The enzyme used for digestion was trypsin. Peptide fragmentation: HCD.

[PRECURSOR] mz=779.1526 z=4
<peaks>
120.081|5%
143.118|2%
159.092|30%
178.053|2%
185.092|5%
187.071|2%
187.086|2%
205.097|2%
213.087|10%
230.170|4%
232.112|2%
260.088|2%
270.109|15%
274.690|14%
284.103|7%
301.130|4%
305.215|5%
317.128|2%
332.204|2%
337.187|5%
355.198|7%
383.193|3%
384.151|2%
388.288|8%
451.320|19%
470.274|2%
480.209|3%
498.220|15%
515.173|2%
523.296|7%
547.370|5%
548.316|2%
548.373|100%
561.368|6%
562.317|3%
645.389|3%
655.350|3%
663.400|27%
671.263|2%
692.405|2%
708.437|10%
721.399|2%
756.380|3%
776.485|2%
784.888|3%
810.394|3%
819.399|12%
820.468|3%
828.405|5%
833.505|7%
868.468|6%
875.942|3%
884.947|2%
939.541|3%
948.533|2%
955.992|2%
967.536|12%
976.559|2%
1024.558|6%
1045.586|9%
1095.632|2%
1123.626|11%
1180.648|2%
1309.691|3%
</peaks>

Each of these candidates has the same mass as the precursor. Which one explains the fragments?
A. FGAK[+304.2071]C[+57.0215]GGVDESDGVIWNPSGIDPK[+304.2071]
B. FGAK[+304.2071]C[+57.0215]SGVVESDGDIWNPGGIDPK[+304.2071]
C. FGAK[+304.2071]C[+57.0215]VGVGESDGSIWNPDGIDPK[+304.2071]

Chosen: C (FGAK[+304.2071]C[+57.0215]VGVGESDGSIWNPDGIDPK[+304.2071]).

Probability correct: 0.99
Fragment matches: 548.37 is y2, 159.09 is W immonium, 663.40 is y3, 451.32 is y1, 498.22 is int PDGID, 270.11 is int PDG, 274.69 is y2++, 819.40 is b14-H2O++, 967.54 is b6, 1123.63 is b8, 213.09 is int PD, 708.44 is b4, 1045.59 is y7, 833.51 is y5, 523.30 is y7++, 868.47 is b5, 561.37 is int GAK[+304.2071], 1024.56 is b7, 828.41 is b14++, 305.22 is whole tag, 185.09 is int PD-CO, 120.08 is F immonium, 301.13 is int WN, 875.94 is b15-H2O++, 939.54 is a6, 655.35 is b10++, 383.19 is int PDGI, 756.38 is b12++, 562.32 is b8++, 1309.69 is b10, 784.89 is b13++, 645.39 is y3-H2O, 948.53 is y6, 1095.63 is a8, 205.10 is b2, 776.49 is y4, 187.07 is int GE, 317.13 is int C[+57.0215]VG, 332.20 is y3++, 692.41 is int K[+304.2071]C[+57.0215]V, 721.40 is int GAK[+304.2071]C[+57.0215], 884.95 is b15++, 260.09 is int SDG, 187.09 is b2-H2O, 1180.65 is b9, 384.15 is int NPDG